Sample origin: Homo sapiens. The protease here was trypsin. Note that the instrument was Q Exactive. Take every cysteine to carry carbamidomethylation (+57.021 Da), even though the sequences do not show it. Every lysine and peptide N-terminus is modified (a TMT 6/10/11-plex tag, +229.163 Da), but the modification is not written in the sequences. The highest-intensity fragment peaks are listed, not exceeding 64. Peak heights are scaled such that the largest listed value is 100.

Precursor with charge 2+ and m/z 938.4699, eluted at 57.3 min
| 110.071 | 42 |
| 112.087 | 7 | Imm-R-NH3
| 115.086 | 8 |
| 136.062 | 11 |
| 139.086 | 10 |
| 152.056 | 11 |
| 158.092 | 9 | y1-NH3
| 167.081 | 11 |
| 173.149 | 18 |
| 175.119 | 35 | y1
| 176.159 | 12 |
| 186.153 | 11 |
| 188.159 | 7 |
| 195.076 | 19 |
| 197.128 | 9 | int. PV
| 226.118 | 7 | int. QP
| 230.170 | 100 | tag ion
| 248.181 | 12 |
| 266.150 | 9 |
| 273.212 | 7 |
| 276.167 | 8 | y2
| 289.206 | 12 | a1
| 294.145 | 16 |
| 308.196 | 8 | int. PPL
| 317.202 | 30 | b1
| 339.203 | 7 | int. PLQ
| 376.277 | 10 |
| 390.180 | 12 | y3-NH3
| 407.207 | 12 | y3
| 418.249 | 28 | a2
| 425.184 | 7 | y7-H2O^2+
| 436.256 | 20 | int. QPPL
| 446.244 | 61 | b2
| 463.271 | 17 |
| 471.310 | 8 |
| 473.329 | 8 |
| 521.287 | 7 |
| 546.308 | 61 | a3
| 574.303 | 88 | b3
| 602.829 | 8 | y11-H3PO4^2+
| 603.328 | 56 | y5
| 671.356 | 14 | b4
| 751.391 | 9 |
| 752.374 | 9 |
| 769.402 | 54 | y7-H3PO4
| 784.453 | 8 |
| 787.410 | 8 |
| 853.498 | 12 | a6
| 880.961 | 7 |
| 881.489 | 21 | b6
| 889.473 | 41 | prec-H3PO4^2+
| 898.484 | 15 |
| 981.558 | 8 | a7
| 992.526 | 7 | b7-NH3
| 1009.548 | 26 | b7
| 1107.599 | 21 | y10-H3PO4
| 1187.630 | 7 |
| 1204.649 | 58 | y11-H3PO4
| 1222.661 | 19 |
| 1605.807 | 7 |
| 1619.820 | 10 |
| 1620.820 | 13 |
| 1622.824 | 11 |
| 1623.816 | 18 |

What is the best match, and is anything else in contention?
SEQPPLQPS(+79.97)PVMTR
Confidence: 99%

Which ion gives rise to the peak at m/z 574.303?
m/z: 574.303 | Ion: b3 | Description: the first 3 residues (SEQ), charge 1+

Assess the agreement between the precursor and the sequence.
Calc. m/z 938.4655, error +4.7 ppm.

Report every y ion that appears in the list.
y1, y2, y3 and y5.